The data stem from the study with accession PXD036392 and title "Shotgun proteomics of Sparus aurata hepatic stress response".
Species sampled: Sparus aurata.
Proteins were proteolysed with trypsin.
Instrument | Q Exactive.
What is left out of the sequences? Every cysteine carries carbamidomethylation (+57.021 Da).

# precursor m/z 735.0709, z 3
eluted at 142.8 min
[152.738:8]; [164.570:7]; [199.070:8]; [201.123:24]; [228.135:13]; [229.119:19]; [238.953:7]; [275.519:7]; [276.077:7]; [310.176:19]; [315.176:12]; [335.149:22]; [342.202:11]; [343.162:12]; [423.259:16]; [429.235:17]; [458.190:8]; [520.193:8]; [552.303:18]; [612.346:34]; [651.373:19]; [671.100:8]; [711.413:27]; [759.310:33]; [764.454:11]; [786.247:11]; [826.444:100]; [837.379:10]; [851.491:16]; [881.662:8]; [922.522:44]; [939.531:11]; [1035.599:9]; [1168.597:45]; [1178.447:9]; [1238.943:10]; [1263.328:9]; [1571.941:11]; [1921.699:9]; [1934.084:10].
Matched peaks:
201.12  int. TV
228.14  int. IN
229.12  int. DI
310.18  y2
315.18  b3
342.20  int. LVE
343.16  int. DIN
423.26  y3
429.24  int. SLVE
458.19  int. DIND
552.30  y4
612.35  b6
651.37  y5
711.41  b7
764.45  y6
826.44  b8
851.49  y7
922.52  y8
939.53  b9
1035.60  y9
1168.60  b11
Top candidate: SARPTVVDINDLASLVEIYK
P(correct): 99%
Modified residues: none
Elemental formula: C98H163N25O32
Calculated mass: 2202.1896 Da
Error: +0.6 ppm
Explained intensity: 71%
Bonds covered: 13 of 19
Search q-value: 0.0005
Species: Sparus aurata
Neutral mass: 2202.191 Da
Termini: one end was not made by the enzyme